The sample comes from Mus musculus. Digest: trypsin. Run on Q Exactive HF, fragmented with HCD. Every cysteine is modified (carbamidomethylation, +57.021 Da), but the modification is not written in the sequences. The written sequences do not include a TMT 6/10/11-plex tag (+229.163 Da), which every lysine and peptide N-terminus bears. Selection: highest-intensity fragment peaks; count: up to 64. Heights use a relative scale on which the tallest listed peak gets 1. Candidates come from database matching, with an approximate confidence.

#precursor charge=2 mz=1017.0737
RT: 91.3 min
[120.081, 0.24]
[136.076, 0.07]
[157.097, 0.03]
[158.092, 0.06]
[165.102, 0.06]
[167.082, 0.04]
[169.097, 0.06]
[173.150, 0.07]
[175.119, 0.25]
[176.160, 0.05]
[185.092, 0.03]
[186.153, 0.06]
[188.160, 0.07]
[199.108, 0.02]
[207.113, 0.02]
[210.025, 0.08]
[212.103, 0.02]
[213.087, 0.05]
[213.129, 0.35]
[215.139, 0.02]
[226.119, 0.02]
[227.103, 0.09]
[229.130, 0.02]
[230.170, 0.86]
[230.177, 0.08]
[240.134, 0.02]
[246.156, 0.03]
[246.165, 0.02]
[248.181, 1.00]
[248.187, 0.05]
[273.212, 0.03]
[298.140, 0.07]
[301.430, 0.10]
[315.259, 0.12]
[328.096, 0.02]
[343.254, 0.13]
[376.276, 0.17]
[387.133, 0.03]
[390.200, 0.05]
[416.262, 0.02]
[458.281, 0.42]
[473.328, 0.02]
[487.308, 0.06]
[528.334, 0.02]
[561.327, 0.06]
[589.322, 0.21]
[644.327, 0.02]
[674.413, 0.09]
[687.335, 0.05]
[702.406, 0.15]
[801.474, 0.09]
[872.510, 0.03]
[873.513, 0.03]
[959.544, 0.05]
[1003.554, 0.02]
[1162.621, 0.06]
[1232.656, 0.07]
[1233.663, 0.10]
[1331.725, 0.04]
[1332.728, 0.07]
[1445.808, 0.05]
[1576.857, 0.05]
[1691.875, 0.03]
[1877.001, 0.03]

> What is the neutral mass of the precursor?
Using (m/z − 1.00728) × 2, the mass is 2032.133 Da.

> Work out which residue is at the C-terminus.
Arginine, written R.

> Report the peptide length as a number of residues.
19 residues.

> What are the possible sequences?
  LDMLVASAGTGGTITGIAR	99%

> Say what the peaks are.
175.119 is y1 +R, 246.156 is y2 +A, 416.262 is y4 +GI, 1003.554 is y11, 1232.656 is y14 +ASA, 1331.725 is y15 +V, 343.254 is b1 +L, 458.281 is b2 +D, 589.322 is b3 +M, 702.406 is b4 +L, 801.474 is b5 +V, 872.510 is b6 +A, 959.544 is b7 +S, 158.092 is y1-NH3, 229.130 is y2-NH3, 315.259 is a1, 561.327 is a3, 674.413 is a4, 230.170 is whole tag, 873.513 is b6 isotope, 1332.728 is y15 isotope

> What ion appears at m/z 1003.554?
m/z: 1003.554 | Ion: y11 | Description: the last 11 residues (GTGGTITGIAR), charge 1+

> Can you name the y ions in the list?
y1, y2, y4, y11, y14 and y15.

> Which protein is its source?
Cystathionine beta-synthase (Cbs, Q91WT9), residues 245 to 263.

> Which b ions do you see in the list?
b1, b2, b3, b4, b5, b6 and b7.